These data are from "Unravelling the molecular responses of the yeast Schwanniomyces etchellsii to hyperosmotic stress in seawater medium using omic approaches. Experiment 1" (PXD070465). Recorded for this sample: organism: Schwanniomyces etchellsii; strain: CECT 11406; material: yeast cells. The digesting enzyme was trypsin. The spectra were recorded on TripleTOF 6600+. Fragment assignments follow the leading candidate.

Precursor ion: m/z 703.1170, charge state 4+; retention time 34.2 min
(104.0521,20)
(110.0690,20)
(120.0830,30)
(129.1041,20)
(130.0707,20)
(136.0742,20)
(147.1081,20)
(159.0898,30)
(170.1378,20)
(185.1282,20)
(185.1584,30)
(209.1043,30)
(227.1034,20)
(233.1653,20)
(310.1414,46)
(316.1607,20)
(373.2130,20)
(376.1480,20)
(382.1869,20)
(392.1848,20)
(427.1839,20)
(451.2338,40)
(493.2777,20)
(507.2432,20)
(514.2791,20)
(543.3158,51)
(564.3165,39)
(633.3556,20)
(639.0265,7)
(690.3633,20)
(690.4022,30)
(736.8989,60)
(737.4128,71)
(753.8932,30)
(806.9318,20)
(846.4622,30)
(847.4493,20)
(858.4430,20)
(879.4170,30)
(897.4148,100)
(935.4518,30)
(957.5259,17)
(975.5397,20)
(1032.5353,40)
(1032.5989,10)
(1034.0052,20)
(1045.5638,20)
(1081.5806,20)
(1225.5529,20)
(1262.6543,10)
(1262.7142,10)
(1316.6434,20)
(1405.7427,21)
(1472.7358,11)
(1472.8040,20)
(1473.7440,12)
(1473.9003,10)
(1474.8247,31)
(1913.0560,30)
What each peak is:
ion	m/z
y11	1262.6543
y13	1472.8040
y13++	736.8989
y17	1913.0560
b2	209.1043
b4	451.2338
b5	564.3165
b8	897.4148
y1-H2O	129.1041
y9-NH3++	514.2791
b8-H2O	879.4170
imm. M	104.0521
imm. H	110.0690
imm. F	120.0830
Likeliest peptide: HAEILSMDPETIPLFAIQDVEANKK
Match confidence: 0.90
Competing matches: none
Formula: C125H201N31O40S | Calculated mass: 2808.4368 Da | Error: +0.8 ppm | Measured neutral mass: 2808.439 Da